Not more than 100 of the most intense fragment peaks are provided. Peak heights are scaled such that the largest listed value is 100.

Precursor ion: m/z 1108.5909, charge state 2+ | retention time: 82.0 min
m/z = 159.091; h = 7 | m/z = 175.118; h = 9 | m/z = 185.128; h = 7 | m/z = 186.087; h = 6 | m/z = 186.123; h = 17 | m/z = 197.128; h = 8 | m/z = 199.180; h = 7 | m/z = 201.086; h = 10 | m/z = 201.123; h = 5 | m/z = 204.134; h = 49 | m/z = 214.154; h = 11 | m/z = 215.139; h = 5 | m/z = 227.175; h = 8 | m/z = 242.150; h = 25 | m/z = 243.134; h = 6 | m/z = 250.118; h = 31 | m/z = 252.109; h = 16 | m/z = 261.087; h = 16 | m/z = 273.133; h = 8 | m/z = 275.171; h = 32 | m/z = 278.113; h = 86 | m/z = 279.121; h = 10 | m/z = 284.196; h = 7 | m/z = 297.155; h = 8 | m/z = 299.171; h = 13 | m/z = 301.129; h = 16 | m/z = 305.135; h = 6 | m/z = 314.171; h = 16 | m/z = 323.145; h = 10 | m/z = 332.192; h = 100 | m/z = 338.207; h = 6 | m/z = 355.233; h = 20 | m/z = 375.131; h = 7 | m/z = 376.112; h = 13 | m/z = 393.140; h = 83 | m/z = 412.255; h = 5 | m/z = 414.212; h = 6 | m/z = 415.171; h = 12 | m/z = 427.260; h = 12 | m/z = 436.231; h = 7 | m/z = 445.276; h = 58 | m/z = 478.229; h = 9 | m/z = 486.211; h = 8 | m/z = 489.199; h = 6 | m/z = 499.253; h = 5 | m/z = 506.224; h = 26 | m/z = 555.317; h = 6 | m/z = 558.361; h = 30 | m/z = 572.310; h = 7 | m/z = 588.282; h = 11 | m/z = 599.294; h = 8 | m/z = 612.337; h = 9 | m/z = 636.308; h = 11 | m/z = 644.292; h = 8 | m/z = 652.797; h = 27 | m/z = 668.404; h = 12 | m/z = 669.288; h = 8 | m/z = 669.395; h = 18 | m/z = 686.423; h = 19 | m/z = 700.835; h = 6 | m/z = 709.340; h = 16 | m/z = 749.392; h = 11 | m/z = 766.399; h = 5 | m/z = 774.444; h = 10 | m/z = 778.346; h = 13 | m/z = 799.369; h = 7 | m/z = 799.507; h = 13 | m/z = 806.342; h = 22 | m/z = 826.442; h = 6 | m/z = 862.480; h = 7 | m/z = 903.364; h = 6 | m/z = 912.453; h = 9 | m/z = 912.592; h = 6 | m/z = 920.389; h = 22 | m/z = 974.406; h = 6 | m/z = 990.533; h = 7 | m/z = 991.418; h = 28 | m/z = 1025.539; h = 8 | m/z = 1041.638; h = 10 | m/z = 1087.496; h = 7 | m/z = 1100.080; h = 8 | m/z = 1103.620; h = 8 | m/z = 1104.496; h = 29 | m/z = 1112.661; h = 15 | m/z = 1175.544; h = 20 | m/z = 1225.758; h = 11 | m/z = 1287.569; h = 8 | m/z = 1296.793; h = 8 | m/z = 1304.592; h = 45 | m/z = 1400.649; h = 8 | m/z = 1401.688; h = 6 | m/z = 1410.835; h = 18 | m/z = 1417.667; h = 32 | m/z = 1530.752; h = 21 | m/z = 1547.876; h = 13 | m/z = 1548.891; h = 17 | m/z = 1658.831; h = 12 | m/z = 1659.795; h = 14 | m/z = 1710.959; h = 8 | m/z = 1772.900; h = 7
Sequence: NYDIYHNALAELIQLLGAGK
P(correct): 99%
Other possibilities: -
Modified residues: none; Calculated monoisotopic mass: 2215.1637 Da; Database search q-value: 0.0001; Protein: Methyl-accepting chemotaxis protein I (tsr, P02942); Position in protein: 128-147; Measured neutral mass: 2215.167 Da; Residues the ladder does not order: N1-Y2, G19-K20
Annotation:
* 332.192 = y4
* 278.113 = b2
* 393.140 = b3
* 445.276 = y5
* 204.134 = y2
* 1304.592 = b11
* 275.171 = y3
* 1417.667 = b12
* 250.118 = a2
* 558.361 = y6
* 1104.496 = b9
* 991.418 = b8
* 652.797 = b11^2
* 506.224 = b4
* 242.150 = int. IQ
* 806.342 = b6
* 920.389 = b7
* 1530.752 = b13
* 1175.544 = b10
* 355.233 = int. LIQ
* 686.423 = y7
* 669.395 = y7-17
* 1410.835 = y14
* 186.123 = y2-18
* 1548.891 = y15 13C
* 261.087 = b2-17
* 314.171 = int. LAE
* 252.109 = int. HN
* 709.340 = b12^2
* 301.129 = int. YH
* 1112.661 = y11
* 799.507 = y8
* 299.171 = int. NAL
* 1547.876 = y15
* 778.346 = a6
* 376.112 = b3-17
* 1658.831 = b14
* 415.171 = int. YHN
* 588.282 = b10^2
* 1225.758 = y12
* 214.154 = int. IQ-28
* 774.444 = y15^2
* 323.145 = int. HNA
* 201.086 = int. AE
* 1041.638 = y10
* 478.229 = a4
* 669.288 = b5
* 227.175 = int. LI
* 1100.080 = parent-17^2
* 1710.959 = y16
* 1287.569 = b11-17
* 1400.649 = b12-17
* 273.133 = int. YH-28
* 1296.793 = y13
* 486.211 = int. YHNA
* 644.292 = b11-17^2
* 284.196 = int. LLG
* 1087.496 = b9-17
* 199.180 = int. LI-28
* 436.231 = int. HNAL
* 375.131 = b3-18
* 185.128 = int. AL
* 912.592 = y9
* 414.212 = int. IYH
* 243.134 = int. EL
* 700.835 = b12-17^2
* 186.087 = int. NA
* 974.406 = b8-17
* 903.364 = b7-17
* 489.199 = b4-17
* 412.255 = int. QLLG
* 215.139 = int. EL-28

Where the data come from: Sample source (organism): Escherichia coli. Cleaved with trypsin. The measurements used Q Exactive as the mass spectrometer and HCD for fragmentation.